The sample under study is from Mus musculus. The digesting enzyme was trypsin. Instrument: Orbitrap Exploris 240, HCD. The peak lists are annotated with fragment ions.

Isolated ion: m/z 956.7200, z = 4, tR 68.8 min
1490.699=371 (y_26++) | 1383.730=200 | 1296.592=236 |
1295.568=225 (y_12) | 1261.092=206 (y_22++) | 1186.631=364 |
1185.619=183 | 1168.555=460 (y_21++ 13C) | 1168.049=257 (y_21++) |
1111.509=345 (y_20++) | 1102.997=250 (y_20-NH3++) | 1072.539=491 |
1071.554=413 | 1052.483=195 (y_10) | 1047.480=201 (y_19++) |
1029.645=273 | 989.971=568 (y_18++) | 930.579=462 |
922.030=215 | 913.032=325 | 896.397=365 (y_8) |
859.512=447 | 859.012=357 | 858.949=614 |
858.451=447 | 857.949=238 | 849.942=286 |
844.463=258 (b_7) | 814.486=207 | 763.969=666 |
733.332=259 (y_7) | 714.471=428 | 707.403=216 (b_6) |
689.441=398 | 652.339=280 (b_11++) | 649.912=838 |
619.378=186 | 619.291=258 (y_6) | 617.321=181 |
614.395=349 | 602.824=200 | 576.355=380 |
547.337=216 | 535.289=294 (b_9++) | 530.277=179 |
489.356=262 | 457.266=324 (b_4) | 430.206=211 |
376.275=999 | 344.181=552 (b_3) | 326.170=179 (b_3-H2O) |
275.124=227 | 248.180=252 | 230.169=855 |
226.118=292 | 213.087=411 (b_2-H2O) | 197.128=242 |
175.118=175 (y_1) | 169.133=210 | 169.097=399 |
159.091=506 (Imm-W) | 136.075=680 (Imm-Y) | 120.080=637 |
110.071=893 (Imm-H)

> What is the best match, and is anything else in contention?
[+42.0106]-STLLIHHPQYAWLQDLGLREDNEGVYNGSWGGR (99%)

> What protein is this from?
Alpha-aminoadipic semialdehyde dehydrogenase (Aldh7a1, Q9DBF1), residues 30 to 62.

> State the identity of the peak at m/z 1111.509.
For m/z 1111.509, the assignment is y_20++: the last 20 residues (QDLGLREDNEGVYNGSWGGR), charge 2+.

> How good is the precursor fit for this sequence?
The error is +0.2 ppm, given a calculated m/z of 956.7198.

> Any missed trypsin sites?
1 missed: after R19.